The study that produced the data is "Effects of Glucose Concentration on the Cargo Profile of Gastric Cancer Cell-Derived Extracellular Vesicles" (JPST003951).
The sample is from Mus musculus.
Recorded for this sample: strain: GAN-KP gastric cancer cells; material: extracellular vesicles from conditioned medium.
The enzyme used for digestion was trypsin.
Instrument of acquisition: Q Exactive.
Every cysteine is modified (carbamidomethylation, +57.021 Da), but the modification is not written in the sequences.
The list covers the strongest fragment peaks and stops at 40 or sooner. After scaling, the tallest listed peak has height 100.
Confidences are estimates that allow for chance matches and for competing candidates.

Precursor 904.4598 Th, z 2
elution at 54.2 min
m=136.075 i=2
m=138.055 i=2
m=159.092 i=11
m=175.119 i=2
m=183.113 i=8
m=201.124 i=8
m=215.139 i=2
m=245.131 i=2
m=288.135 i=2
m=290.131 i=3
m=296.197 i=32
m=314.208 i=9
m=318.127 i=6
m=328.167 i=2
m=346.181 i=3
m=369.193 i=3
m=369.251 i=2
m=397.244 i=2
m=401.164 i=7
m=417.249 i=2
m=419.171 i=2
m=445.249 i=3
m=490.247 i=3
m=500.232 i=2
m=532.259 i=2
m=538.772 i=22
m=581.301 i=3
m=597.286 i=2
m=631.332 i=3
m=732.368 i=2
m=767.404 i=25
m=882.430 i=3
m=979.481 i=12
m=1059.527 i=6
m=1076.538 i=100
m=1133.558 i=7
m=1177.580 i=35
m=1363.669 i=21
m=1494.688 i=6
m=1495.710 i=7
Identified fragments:
y1 +R: 175.119
y5: 581.301
y7 +SV: 767.404
y8 +D: 882.430
y9 +P: 979.481
y9^2+: 490.247
y10 +P: 1076.538
y10^2+: 538.772
y11 +T: 1177.580
y12 +W: 1363.669
y13 +M: 1494.688
b2 +VT: 201.124
b3 +I: 314.208
b4 +M: 445.249
b5 +W: 631.332
b6 +T: 732.368
y10-NH3: 1059.527
b2-H2O: 183.113
b3-H2O: 296.197
a4: 417.249
int TI: 215.139
int IM: 245.131
int WT: 288.135
int MW-CO: 290.131
int MW: 318.127
int TIM-H2O: 328.167
int TIM: 346.181
int TIMW: 532.259
Y immonium: 136.075
W immonium: 159.092
Proposed peptides:
* VTIMWTPPDSVVSGYR - 0.99
Modifications: none
Monoisotopic mass: 1806.8975 Da
Bond coverage: 10 of 15
Organism: Mus musculus